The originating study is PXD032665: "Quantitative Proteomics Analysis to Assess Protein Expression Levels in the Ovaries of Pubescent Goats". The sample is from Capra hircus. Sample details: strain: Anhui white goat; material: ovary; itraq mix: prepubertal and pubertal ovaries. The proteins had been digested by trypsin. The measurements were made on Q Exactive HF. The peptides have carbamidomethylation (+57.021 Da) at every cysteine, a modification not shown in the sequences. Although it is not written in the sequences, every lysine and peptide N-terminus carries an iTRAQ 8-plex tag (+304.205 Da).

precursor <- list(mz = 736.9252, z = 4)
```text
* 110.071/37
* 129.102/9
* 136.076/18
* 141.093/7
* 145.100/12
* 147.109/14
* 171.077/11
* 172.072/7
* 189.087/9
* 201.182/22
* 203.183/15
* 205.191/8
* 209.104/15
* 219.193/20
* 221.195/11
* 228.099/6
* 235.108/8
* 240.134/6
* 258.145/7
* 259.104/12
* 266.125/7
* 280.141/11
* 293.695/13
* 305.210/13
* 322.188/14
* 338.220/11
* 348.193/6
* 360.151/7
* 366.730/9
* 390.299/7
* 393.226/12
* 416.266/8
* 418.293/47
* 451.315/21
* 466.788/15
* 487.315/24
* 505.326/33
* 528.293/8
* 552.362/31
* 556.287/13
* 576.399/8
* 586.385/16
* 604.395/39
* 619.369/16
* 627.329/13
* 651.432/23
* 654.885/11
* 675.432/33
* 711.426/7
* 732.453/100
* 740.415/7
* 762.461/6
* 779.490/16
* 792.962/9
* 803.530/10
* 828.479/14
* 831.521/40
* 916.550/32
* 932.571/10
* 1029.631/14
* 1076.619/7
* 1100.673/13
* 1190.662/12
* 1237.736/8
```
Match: ISVAGVTSGNVAYLAHAIHQVTK
Probability correct: 99%
Runners-up: none
Modified residues: only the fixed ones; Elemental formula: C118[13C]14H218N36[15N]2O37; Calculated monoisotopic mass: 2943.6755 Da; Precursor error: -1.3 ppm; Explained intensity: 79%; Bonds covered: 21 of 22; Organism: Capra hircus
Peaks accounted for: H immonium 110.071; Y immonium 136.076; internal TS-H2O 171.077; internal GN 172.072; internal TS 189.087; internal AH 209.104; internal AY 235.108; internal SVA-H2O 240.134; internal SVA 258.145; internal SGN 259.104; internal HQ 266.125; internal AHA 280.141; intact tag 305.210; internal LAH 322.188; internal AYL 348.193; internal TSGN 360.151; a1 390.299; internal LAHA 393.226; b1 418.293; y1 451.315; b2-H2O 487.315; b2 505.326; y2 552.362; a3 576.399; b3-H2O 586.385; b3 604.395; y8 2+ 619.369; y3 651.432; y9 2+ 654.885; b4 675.432; y10 2+ 711.426; b5 732.453; y4-NH3 762.461; y4 779.490; y11 2+ 792.962; a6 803.530; y12 2+ 828.479; b6 831.521; y5 916.550; b7 932.571; y6 1029.631; b9 1076.619; y7 1100.673; b10 1190.662; y8 1237.736